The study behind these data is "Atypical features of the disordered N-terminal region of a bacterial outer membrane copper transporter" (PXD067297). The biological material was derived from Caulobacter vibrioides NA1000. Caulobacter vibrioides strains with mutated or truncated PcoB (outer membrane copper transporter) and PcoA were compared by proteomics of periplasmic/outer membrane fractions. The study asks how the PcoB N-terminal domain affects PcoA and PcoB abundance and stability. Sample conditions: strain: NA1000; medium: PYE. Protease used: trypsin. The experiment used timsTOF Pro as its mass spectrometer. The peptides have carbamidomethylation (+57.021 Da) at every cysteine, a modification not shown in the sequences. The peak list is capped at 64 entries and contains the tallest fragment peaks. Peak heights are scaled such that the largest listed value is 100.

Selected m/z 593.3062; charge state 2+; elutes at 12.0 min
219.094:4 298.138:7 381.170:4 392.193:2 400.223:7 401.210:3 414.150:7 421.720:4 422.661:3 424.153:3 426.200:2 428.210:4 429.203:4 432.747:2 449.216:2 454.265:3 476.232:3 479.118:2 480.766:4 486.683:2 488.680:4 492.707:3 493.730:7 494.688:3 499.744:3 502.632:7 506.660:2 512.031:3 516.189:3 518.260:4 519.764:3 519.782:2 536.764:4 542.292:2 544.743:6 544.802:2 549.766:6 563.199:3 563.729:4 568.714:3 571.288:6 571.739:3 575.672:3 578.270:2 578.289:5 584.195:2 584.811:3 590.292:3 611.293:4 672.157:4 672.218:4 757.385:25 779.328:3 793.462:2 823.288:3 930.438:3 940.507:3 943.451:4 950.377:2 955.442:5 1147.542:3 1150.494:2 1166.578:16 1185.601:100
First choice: SSAPAKPAEKAE
Certainty: tentative
Neutral mass: 1184.598 Da
Marked peaks:
prec: 1185.601
y2: 219.094
y9: 940.507
y4: 476.232
b11++: 519.782
b6: 542.292